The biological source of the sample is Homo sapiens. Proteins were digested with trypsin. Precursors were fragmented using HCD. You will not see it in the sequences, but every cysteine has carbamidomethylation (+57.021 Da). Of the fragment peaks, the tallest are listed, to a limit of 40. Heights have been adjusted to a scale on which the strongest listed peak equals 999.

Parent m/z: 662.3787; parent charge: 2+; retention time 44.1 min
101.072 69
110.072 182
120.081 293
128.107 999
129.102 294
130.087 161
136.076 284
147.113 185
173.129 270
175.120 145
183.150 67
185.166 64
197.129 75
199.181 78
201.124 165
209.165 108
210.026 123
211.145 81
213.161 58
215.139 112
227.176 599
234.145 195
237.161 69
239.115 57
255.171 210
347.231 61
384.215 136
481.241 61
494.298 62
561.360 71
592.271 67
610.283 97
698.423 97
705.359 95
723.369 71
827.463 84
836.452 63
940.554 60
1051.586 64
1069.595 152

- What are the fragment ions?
  110.072: imm. H, 128.107: a1, 129.102: y1-H2O, 130.087: y1-NH3, 147.113: y1, 173.129: internal LS-CO, 197.129: internal TL-H2O, 201.124: internal LS, 215.139: internal TL, 227.176: a2, 234.145: y2, 237.161: b2-H2O, 239.115: internal HT, 255.171: b2, 347.231: y3, 384.215: b3, 481.241: internal LEHT, 561.360: y5, 698.423: y6, 827.463: y7, 940.554: y8, 1051.586: y9-H2O, 1069.595: y9

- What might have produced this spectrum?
  [Acetyl]-LVELEHTLLSK
Confidence: 0.99

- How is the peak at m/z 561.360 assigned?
  The ion observed at m/z 561.360 is y5. It represents the last 5 residues (TLLSK), charge 1+.

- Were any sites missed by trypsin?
  No missed sites.

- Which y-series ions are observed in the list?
  y1, y2, y3, y5, y6, y7, y8 and y9.

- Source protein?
  Kita-kyushu lung cancer antigen 1 (CT83, Q5H943), residues 91 to 101.